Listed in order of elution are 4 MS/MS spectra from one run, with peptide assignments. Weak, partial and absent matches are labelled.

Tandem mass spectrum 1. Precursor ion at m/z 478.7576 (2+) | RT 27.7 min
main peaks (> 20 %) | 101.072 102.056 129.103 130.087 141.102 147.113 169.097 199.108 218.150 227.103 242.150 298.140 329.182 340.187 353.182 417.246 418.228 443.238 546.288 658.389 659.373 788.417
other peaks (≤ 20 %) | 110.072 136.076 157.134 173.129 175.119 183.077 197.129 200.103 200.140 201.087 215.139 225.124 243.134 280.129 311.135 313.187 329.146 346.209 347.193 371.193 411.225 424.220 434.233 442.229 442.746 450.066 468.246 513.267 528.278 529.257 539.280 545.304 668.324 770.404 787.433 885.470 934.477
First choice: APELQAQ[Deamidated]AK (more likely than not); else APELQ[Deamidated]AQAK (less likely)
The fragments leave the site open.
Species: Equus caballus
Peak assignments (top candidate):
| m/z | ion |
|---|---|
| 141.102 | a2 |
| 227.103 | internal PE |
| 199.108 | internal PE-CO |
| 218.150 | y2 |
| 659.373 | y6 |
| 788.417 | y7 |
| 443.238 | y8(2+) |
| 169.097 | b2 |
| 129.103 | y1-H2O |
| 147.113 | y1 |
| 130.087 | y1-NH3 |
| 546.288 | y5 |
| 298.140 | b3 |
| 418.228 | y4 |
| 329.182 | y3-H2O |
| 101.072 | imm. Q |
| 102.056 | imm. E |
| 242.150 | internal LQ |
| 340.187 | internal PEL |
| 353.182 | internal ELQ-H2O |
| 885.470 | y8 |
| 225.124 | internal EL-H2O |
| 200.103 | internal QA |
| 770.404 | y7-H2O |
| 347.193 | y3 |
| 442.229 | internal ELQA |
| 215.139 | internal EL-CO |
| 200.140 | y2-H2O |
| 329.146 | internal QAQ[Deamidated] |
| 201.087 | internal AQ[Deamidated] |
| 371.193 | internal ELQ |
| 313.187 | internal LQA |
| 468.246 | internal PELQ |
| 668.324 | internal PELQAQ[Deamidated] |
| 434.233 | y8-H2O(2+) |
| 243.134 | internal EL |
| 411.225 | b4 |
| 280.129 | b3-H2O |
| 539.280 | b5 |

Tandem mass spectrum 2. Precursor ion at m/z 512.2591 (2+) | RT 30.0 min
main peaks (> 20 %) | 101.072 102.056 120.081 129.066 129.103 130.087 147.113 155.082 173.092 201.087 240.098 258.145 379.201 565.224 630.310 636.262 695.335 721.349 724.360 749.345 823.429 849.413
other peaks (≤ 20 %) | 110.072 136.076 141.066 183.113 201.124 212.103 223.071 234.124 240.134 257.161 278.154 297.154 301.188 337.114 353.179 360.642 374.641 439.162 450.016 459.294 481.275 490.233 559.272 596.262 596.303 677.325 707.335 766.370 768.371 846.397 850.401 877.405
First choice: AEVQDALQK with a sodium ion in place of a proton (+21.982 Da); the site is not settled (highly likely)
Species: Equus caballus
Peak assignments:
| m/z | ion |
|---|---|
| 173.092 | a2 |
| 147.113 | y1 |
| 201.087 | b2 |
| 129.103 | y1-H2O |
| 130.087 | y1-NH3 |
| 102.056 | imm. E |
| 823.429 | y7 |
| 101.072 | imm. Q |
| 721.349 | a7 |
| 258.145 | y2-NH3 |
| 724.360 | y6 |
| 749.345 | b7 |
| 565.224 | b5 |
| 636.262 | b6 |
| 849.413 | a8 |
| 877.405 | b8 |
| 707.335 | y6-NH3 |
| 257.161 | y2-H2O |
| 596.303 | y5 |
| 459.294 | y4 |
| 337.114 | internal QD[Cation:Na]A |

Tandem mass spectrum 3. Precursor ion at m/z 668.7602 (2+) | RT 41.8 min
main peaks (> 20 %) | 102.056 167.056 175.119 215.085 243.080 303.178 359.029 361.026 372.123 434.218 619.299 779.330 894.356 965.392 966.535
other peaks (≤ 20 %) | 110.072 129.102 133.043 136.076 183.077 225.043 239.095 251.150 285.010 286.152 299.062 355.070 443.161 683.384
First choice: C[Pyro-carbamidomethyl]VEADC[Carbamidomethyl]GQMQR (more likely than not)
Peak assignments:
| m/z | ion |
|---|---|
| 215.085 | a2 |
| 102.056 | imm. E |
| 619.299 | y5 |
| 779.330 | y6 |
| 372.123 | b3 |
| 894.356 | y7 |
| 434.218 | y3 |
| 175.119 | y1 |
| 243.080 | b2 |
| 965.392 | y8 |
| 303.178 | y2 |
| 133.043 | imm. C(cam) |
| 443.161 | b4 |
| 286.152 | y2-NH3 |

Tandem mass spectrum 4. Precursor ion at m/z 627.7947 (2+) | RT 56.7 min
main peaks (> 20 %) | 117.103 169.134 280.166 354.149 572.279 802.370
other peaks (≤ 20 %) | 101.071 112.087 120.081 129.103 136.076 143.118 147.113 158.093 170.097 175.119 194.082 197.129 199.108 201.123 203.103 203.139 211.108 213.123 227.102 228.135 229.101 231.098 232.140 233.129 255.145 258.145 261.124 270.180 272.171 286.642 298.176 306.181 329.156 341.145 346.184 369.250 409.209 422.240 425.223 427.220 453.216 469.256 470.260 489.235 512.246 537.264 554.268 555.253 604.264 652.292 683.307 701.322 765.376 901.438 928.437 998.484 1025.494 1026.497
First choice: C[Pyro-carbamidomethyl]LPVTEPENGR (more likely than not)
Peak assignments:
| m/z | ion |
|---|---|
| 572.279 | y5 |
| 802.370 | y7 |
| 169.134 | internal PV-CO |
| 280.166 | internal PVT-H2O |
| 354.149 | b3 |
| 197.129 | internal PV |
| 701.322 | y6 |
| 175.119 | y1 |
| 346.184 | y3 |
| 298.176 | internal PVT |
| 901.438 | y8 |
| 555.253 | y5-NH3 |
| 229.101 | a2 |
| 425.223 | a4 |
| 203.103 | internal TE-CO |
| 158.093 | y1-NH3 |
| 554.268 | b5 |
| 231.098 | internal TE |
| 427.220 | internal PVTE |
| 201.123 | internal VT |
| 199.108 | internal EP-CO |
| 227.102 | internal EP |
| 683.307 | b6 |
| 232.140 | y2 |
| 329.156 | y3-NH3 |
| 998.484 | y9 |
| 453.216 | b4 |
| 341.145 | internal PEN |
| 286.642 | y5(2+) |
| 112.087 | imm. R-NH3 |

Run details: Species: Equus caballus. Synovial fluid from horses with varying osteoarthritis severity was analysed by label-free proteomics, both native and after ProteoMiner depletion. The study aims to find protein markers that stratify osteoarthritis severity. Synovial fluid treated with hyaluronidase and filtered; native or ProteoMiner-depleted; trypsin (plus Lys-C for depleted) digestion; nanoLC Q Exactive, 60, 90 or 120 min gradients. Conditions of this sample: material: synovial fluid; extract: ProteoMiner depleted. Proteins were digested with trypsin. The spectra were recorded on Q Exactive.